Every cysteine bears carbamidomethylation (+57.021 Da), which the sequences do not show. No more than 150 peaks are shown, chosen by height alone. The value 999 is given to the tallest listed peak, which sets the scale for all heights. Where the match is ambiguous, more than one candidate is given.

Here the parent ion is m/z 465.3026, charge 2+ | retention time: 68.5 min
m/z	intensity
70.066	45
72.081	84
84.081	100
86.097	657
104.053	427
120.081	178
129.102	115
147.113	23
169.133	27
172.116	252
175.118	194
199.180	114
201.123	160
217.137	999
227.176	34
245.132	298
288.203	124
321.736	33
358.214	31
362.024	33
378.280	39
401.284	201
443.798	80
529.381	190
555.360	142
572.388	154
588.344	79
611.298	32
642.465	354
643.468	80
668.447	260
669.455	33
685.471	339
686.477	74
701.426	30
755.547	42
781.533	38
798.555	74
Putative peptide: MLLK[Carbamyl]LLR
P(correct): 0.30
Next best: MLLK[Carbamyl]ILR (0.30); MLIK[Carbamyl]IIR (0.30)
Measured neutral mass: 928.591 Da
Assignments (first sequence):
175.118 y1+
288.203 y2+
401.284 y3+
572.388 y4+
685.471 y5+
798.555 y6+
245.132 b2+
358.214 b3+
555.360 y4-NH3+
668.447 y5-NH3+
781.533 y6-NH3+
217.137 a2+
199.180 int LL-CO
227.176 int LL
86.097 imm L/I
104.053 imm M
669.455 y5-NH3+ 13C
686.477 y5+ 13C

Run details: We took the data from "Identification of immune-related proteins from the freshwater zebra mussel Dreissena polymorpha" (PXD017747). In terms of species, the sample is from Dreissena polymorpha. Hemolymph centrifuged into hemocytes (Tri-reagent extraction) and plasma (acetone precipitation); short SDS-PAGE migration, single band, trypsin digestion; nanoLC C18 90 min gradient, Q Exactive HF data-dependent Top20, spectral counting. Proteins were cut into peptides with trypsin. Measurements were performed with Q Exactive HF as the instrument.